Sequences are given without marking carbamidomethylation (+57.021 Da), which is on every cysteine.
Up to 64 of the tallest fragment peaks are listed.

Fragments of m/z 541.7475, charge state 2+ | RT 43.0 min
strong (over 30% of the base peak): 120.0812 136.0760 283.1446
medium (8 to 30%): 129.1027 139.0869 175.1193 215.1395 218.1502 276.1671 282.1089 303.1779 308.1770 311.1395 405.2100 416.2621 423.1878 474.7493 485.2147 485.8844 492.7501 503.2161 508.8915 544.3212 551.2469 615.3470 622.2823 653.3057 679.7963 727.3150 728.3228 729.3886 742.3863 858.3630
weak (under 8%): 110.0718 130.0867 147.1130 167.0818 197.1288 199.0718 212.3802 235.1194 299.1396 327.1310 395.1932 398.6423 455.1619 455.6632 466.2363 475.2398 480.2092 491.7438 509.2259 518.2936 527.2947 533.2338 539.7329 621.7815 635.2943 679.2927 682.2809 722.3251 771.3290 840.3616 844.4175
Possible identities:
1. ELS[Phospho]EQIQR (very likely)
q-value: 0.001 | Protein: Ezrin (EZR, P15311) | Location: 364-371 | Taxon: Homo sapiens | Measured neutral mass: 1081.480 Da | Order not shown by the fragments: E1-L2, S3-E4
Annotation: y1 at 175.1193; y2 at 303.1779; y3 at 416.2621; y4 at 544.3212; y6 at 840.3616; y4-NH3 at 527.2947; y6-H3PO4 at 742.3863; a2 at 215.1395; precursor-NH3++ at 533.2338

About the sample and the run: The sample under study is from Homo sapiens. Sample details: material: brain tissue, entorhinal cortex; clinical group: Alzheimer's disease (Braak stage III-IV); extract: Fe(III)-IMAC phosphopeptide enrichment. Digestion protease: trypsin. The instrument was Q Exactive HF, and the fragmentation method was HCD.